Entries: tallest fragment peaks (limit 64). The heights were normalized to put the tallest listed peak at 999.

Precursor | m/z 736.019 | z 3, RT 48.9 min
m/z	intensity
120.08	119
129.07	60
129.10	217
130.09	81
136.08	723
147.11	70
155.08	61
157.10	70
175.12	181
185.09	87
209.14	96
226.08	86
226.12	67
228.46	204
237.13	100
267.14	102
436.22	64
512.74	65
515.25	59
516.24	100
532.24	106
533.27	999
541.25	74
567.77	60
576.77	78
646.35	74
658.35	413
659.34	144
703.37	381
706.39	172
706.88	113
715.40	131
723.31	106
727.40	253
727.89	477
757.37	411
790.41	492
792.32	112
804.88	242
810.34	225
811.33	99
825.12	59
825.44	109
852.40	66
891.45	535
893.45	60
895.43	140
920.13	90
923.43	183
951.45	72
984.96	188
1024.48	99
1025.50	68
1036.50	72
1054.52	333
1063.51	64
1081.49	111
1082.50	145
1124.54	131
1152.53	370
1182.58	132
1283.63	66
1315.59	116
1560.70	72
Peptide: SRSSSMSSLTGAYTSGIPSSSR [secure, 99%]
Mods: none | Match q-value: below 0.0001 | Source protein: Nuclear envelope pore membrane protein POM 121C (POM121C, A8CG34) | Residues: 366-387 | Protein's organism: Homo sapiens | Neutral mass: 2205.035 Da
Peak assignments: internal GA = 129.07, immonium Y = 136.08, internal PS-CO = 157.10, y1 = 175.12, internal PS = 185.09, y5(2+) = 267.14, y4 = 436.22, b10(2+) = 512.74, y5-H2O = 515.25, y5-NH3 = 516.24, b11-H2O(2+) = 532.24, y5 = 533.27, b11(2+) = 541.25, b12-H2O(2+) = 567.77, b12(2+) = 576.77, y6 = 646.35, y7 = 703.37, b7 = 723.31, y8 = 790.41, b8-H2O = 792.32, b8 = 810.34, y9 = 891.45, a9 = 895.43, b9 = 923.43, b10 = 1024.48, y10-H2O = 1036.50, y10 = 1054.52, b11 = 1081.49, b11 M+1 = 1082.50, a12 = 1124.54, b12 = 1152.53, y12 = 1182.58, y13 = 1283.63, b13 = 1315.59, b16 = 1560.70

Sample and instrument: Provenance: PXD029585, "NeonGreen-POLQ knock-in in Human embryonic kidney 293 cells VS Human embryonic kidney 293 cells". This sample is of Homo sapiens origin. Nuclear extracts (5 mg) immunoprecipitated with mNeonGreen-Trap magnetic agarose beads, on-bead trypsin/LysC digestion, C18 StageTip desalting; label-free nanoLC-MS/MS on Orbitrap Exploris 480. The sample: strain: HEK-293T; material: nuclear extract; extract: mNeonGreen-Trap immunoprecipitation. Peptides were generated by digestion with trypsin. Acquired on Orbitrap Exploris 480 with HCD.